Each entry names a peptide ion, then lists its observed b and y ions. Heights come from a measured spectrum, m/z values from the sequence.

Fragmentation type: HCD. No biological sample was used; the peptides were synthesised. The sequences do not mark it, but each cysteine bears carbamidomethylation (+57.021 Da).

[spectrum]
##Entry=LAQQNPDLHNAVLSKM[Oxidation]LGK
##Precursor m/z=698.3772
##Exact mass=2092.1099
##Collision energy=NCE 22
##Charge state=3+
#mz;I;annotation
147.113;64;y1
185.128;163;b2
313.187;207;b3
441.246;113;b4
555.289;202;b5
566.281;62;b10²⁺
592.349;56;y5
651.333;112;b12²⁺
663.882;125;y12²⁺
679.381;100;y6
767.368;51;b7
769.922;1000;y14²⁺
792.465;138;y7
826.943;595;y15²⁺
890.972;466;y16²⁺
955.002;244;y17²⁺
990.520;118;y18²⁺

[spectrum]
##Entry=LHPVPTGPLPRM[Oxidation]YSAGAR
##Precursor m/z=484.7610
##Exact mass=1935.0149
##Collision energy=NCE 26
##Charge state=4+
#mz;I;annotation
175.119;11;y1
187.611;4;y4²⁺
246.156;3;y2
251.150;270;b2
272.666;35;b5²⁺
303.178;53;y3
323.190;11;b6²⁺
342.171;32;y9³⁺
348.203;13;b3
351.700;14;b7²⁺
374.215;103;y4
400.227;55;b8²⁺
412.217;155;y11³⁺
431.224;43;y12³⁺
447.271;268;b4
456.769;8;b9²⁺
461.247;32;y5
497.258;57;y14³⁺
512.753;1000;y9²⁺
544.324;12;b5
569.295;132;y10²⁺
617.822;394;y11²⁺
624.310;16;y6
645.372;31;b6
646.332;331;y12²⁺
656.863;16;b12²⁺
696.856;90;y13²⁺
702.393;247;b7
738.395;8;b13²⁺
745.383;78;y14²⁺
912.530;4;b9

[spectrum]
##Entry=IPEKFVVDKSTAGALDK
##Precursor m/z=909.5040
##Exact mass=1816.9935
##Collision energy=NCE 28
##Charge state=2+
#mz;I;annotation
147.113;86;y1
211.144;153;b2
262.140;195;y2
340.187;101;b3
375.224;156;y3
468.282;229;b4
503.282;168;y5
574.320;91;y6
615.350;276;b5
675.367;72;y7
714.419;302;b6
722.396;88;b14²⁺
739.914;303;y14²⁺
762.399;157;y8
778.938;123;b15²⁺
804.436;109;y15²⁺
813.487;219;b7
836.451;413;b16²⁺
852.962;1000;y16²⁺
890.494;293;y9
928.514;167;b8
1005.521;302;y10
1056.609;78;b9
1104.589;382;y11
1203.658;341;y12
1350.726;389;y13
1478.821;88;y14
1607.864;62;y15

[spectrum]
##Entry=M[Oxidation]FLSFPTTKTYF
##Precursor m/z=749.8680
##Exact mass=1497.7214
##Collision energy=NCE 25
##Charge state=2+
#mz;I;annotation
166.086;323;y1
295.111;363;b2
329.150;114;y2
408.195;519;b3
495.227;143;b4
585.797;82;b10²⁺
642.296;91;b5
667.328;157;b11²⁺
857.440;1000;y7
1004.509;302;y8
1091.541;365;y9
1170.586;161;b10
1204.625;183;y10

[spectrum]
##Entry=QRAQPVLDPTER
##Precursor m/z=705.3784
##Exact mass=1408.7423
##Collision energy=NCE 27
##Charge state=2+
#mz;I;annotation
175.119;77;y1
285.167;12;b2
484.263;29;b4
502.262;1000;y4
641.349;29;y11²⁺
793.468;8;b7
908.495;883;b8
926.494;47;y8
1125.590;27;y10
1235.638;38;b11

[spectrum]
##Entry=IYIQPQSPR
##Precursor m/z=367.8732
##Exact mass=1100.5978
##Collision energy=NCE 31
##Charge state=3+
#mz;I;annotation
175.119;1000;y1
272.172;224;y2
277.155;693;b2
292.661;99;y5²⁺
359.204;294;y3
487.262;157;y4
584.315;576;y5
830.441;103;b7

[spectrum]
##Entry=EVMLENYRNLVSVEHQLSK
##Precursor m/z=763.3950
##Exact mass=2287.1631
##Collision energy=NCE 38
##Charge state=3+
#mz;I;annotation
147.113;238;y1
229.118;1000;b2
234.145;325;y2
347.229;233;y3
360.159;209;b3
464.248;53;y8²⁺
475.287;278;y4
518.250;21;b8²⁺
612.346;361;y5
705.397;19;y12²⁺
741.389;224;y6
786.928;18;y13²⁺
840.457;92;y7
843.950;96;y14²⁺
907.449;54;b15²⁺
908.471;152;y15²⁺
927.489;416;y8
965.013;145;y16²⁺
1026.558;97;y9
1030.533;141;y17²⁺
1035.493;76;b8
1149.536;106;b9
1262.620;22;b10
1448.720;211;b12

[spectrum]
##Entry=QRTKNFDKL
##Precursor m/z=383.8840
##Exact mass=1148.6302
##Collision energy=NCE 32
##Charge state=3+
#mz;I;annotation
132.102;773;y1
260.197;740;y2
285.167;505;b2
314.680;190;b5²⁺
375.224;653;y3
386.215;706;b3
388.214;117;b6²⁺
445.728;430;b7²⁺
509.775;356;b8²⁺
514.310;1000;b4
522.292;353;y4
628.353;348;b5
636.335;173;y5
775.421;128;b6
890.448;433;b7

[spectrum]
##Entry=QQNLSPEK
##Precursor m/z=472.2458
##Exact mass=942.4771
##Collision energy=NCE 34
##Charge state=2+
#mz;I;annotation
147.113;815;y1
276.155;259;y2
373.208;1000;y3
460.240;817;y4
573.324;119;y5
687.367;475;y6

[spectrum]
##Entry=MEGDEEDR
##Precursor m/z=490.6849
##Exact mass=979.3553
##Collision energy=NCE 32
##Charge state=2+
#mz;I;annotation
175.119;447;y1
261.090;235;b2
290.146;99;y2
419.188;79;y3
548.231;272;y4
720.279;1000;y6
849.322;542;y7

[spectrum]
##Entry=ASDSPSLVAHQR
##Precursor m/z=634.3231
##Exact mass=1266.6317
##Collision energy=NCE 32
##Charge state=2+
#mz;I;annotation
159.076;177;b2
175.119;91;y1
274.103;156;b3
303.178;141;y2
361.135;190;b4
362.217;42;y6²⁺
405.733;49;y7²⁺
440.236;246;y3
454.259;734;y8²⁺
458.188;24;b5
497.775;328;y9²⁺
511.274;626;y4
545.220;21;b6
555.289;94;y10²⁺
598.805;92;y11²⁺
610.342;484;y5
658.304;36;b7
723.426;219;y6
757.373;27;b8
810.458;355;y7
828.410;11;b9
907.511;1000;y8
965.469;18;b10
994.543;138;y9
1093.527;19;b11
1109.570;97;y10
1196.602;10;y11

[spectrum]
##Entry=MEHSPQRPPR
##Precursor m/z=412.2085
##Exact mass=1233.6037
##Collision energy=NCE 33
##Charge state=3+
#mz;I;annotation
175.119;223;y1
261.090;87;b2
369.224;200;y3
375.722;467;y6²⁺
419.238;1000;y7²⁺
487.768;894;y8²⁺
552.289;618;y9²⁺
750.437;122;y6